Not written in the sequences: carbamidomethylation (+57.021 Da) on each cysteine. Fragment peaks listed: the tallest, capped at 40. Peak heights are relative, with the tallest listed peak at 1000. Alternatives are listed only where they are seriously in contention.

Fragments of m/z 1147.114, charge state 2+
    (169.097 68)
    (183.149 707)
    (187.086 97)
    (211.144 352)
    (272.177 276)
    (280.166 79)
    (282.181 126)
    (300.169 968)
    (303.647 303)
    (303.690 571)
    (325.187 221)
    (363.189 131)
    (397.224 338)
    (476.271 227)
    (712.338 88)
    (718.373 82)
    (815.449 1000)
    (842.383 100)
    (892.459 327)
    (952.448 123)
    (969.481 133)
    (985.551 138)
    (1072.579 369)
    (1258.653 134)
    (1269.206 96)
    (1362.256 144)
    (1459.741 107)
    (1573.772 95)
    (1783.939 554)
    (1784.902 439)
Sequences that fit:
1) LWPIPLNSNWSGLPEILSEK 99%
Calculated monoisotopic mass: 2292.2154 Da; Intensity explained: 72%; Backbone bonds with an ion: 11 of 19; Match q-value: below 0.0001; From protein: Aminopeptidase (IGS65_002615, A0AAX1K4D9); Residues: 474-493; Species: Streptococcus mutans
Interpreted peaks: [(363.19, "y3"), (476.27, "y4"), (815.45, "y7"), (985.55, "y9"), (1072.58, "y10"), (1258.65, "y11"), (1459.74, "y13"), (1573.77, "y14"), (1783.94, "y16"), (892.46, "y16++"), (300.17, "b2"), (397.22, "b3"), (272.18, "a2"), (183.15, "PI-CO internal"), (211.14, "PI internal"), (325.19, "PLN internal"), (712.34, "PLNSNW internal")]

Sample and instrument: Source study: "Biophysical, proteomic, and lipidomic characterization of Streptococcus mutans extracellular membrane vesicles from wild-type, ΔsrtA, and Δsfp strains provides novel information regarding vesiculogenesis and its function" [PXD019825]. Organism of origin: Streptococcus mutans serotype C. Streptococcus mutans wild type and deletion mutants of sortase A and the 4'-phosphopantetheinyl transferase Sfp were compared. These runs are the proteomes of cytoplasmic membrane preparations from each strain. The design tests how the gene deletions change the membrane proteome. Recorded for this sample: material: cytoplasmic membrane; medium: Terleckyj defined medium; genotype: wild type. The protein sample was treated with trypsin for digestion. Spectrometer: Q Exactive HF.